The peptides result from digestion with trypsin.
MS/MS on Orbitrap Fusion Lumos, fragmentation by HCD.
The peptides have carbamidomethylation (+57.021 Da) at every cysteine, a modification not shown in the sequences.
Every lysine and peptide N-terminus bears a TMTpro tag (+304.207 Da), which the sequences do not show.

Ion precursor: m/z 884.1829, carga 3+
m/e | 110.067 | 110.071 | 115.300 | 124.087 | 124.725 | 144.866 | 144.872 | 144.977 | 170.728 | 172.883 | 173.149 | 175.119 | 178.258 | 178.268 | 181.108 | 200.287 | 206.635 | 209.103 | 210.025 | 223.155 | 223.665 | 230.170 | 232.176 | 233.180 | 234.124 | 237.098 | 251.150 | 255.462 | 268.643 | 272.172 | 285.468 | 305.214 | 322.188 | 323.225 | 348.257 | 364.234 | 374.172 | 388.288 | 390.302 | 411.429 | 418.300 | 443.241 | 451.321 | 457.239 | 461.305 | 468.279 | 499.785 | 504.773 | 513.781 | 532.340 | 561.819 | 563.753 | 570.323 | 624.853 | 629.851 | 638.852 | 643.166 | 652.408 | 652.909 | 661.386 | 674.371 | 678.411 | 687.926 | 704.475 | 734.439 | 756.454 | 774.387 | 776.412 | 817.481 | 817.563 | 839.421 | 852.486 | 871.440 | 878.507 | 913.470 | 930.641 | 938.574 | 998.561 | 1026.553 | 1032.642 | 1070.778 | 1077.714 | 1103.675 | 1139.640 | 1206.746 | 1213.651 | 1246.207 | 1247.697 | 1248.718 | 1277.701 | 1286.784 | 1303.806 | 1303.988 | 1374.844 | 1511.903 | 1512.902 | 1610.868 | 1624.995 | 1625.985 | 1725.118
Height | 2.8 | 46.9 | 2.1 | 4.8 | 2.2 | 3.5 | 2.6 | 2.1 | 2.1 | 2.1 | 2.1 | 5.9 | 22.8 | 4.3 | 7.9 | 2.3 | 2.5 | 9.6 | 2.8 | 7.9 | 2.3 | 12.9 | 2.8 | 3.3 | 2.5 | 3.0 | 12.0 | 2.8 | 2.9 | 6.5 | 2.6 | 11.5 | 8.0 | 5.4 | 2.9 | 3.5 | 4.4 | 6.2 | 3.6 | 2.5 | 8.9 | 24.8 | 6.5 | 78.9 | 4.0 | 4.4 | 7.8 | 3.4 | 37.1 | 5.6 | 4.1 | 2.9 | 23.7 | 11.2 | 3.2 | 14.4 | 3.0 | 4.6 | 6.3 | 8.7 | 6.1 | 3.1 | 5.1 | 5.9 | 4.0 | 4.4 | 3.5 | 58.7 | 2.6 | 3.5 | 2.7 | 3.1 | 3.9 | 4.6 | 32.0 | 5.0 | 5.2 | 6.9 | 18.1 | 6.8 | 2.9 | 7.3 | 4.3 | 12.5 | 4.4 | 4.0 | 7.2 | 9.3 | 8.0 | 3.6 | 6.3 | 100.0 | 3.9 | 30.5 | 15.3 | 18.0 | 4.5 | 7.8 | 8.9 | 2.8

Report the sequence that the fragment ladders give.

Precursor m/z 884.1829 at 3+ works out to 2649.527 Da neutral mass.

The y ladder begins at 19.018 (water plus a proton) and is read from the C-terminus:
y1 175.119: +156.101 = R
y2 272.172: +97.053 = P
y3 704.475: +432.303 = K(+304.21)
y4 817.563: +113.088 = L/I
y5 930.641: +113.078 = L/I
y6 1077.714: +147.073 = F
y7 1206.746: +129.032 = E
y8 1303.806: +97.060 = P
y9 1374.844: +71.038 = A
y10 1511.903: +137.059 = H
y11 1624.995: +113.092 = L/I
Taking the last y ion from MH+ leaves 1025.54 = an unresolved gap

The b-ion series, read from the N-terminus, with a start of 1.007 (one proton):
b1 418.300: +417.293 = L/I with the terminal +304.21
b2 532.340: +114.040 = N
b3 661.386: +129.046 = E
b4 776.412: +115.026 = D
b5 913.470: +137.058 = H
b6 1026.553: +113.083 = L/I
b7 1139.640: +113.087 = L/I

Peptide match LNEDHLLHAPEFIIKPR; calc. mass 2649.525 Da. The steps do not tell L from I, so the letters chosen there are not shown by the ladders.

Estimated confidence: confident
What each peak is: imm. H = 110.071, y1 = 175.119, int(HA-CO) = 181.108, int(HA) = 209.103, int(HL-CO) = 223.155, int(HL) = 251.150, y2 = 272.172, cleaved tag = 305.214, int(LHA) = 322.188, int(HLL) = 364.234, int(PEF) = 374.172, a1 = 390.302, b1 = 418.300, b5 2+ = 457.239, b6-H2O 2+ = 504.773, b6 2+ = 513.781, b2 = 532.340, b7 2+ = 570.323, b8-H2O 2+ = 629.851, b8 2+ = 638.852, y8 2+ = 652.408, y8 2+ isotope = 652.909, b3 = 661.386, b9 2+ = 674.371, y9 2+ = 687.926, y3 = 704.475, y10 2+ = 756.454, b4 = 776.412, y4 = 817.563, prec-NH3 3+ = 878.507, b5 = 913.470, y5 = 930.641, a6 = 998.561, b6 = 1026.553, int(PEFIIK) = 1032.642, y6 = 1077.714, b7 = 1139.640, y7 = 1206.746, y8-NH3 = 1286.784, y8 = 1303.806, y9 = 1374.844, y10 = 1511.903, y10 isotope = 1512.902, y11 = 1624.995, y11 isotope = 1625.985